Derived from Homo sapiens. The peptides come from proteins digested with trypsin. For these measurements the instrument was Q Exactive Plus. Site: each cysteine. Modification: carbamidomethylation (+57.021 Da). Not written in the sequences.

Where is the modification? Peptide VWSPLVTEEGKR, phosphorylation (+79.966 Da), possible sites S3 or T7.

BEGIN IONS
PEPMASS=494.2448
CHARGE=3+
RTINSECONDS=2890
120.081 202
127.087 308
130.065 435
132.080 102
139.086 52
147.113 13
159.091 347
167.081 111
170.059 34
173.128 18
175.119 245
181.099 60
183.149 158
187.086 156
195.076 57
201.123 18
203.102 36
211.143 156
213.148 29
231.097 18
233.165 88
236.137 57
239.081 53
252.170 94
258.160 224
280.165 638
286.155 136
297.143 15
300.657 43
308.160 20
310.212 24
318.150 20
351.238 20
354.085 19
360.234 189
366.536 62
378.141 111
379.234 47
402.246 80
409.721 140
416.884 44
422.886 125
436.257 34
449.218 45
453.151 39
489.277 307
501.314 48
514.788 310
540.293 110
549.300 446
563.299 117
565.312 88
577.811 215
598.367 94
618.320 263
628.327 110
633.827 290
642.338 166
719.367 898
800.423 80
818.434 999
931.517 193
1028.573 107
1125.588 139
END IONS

Result: site S3, VWS[Phospho]PLVTEEGKR. When tested against y9++ at 514.788, y6 at 719.367 and y7 at 818.434, the placement at S3 holds and the placement at T7 does not.

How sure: confident, 99%
Fragment assignments: {"159.09": "imm W", "173.13": "int(VT-CO)", "175.12": "y1", "183.15": "int(PL-CO)", "201.12": "int(VT)", "203.10": "int(TE-CO)", "211.14": "int(PL)", "231.10": "int(TE)", "236.14": "y4-H2O++", "258.16": "a2", "286.16": "b2", "300.66": "y5-H2O++", "310.21": "int(PLV)", "354.09": "int(WS[Phospho])", "360.23": "y3", "378.14": "int(S[Phospho]PL)", "409.72": "y7++", "453.15": "b3", "489.28": "y4", "514.79": "y9++", "549.30": "y10-H3PO4++", "565.31": "b5-H3PO4", "618.32": "y5", "642.34": "y11-H3PO4++", "719.37": "y6", "800.42": "y7-H2O", "818.43": "y7", "931.52": "y8", "1028.57": "y9"}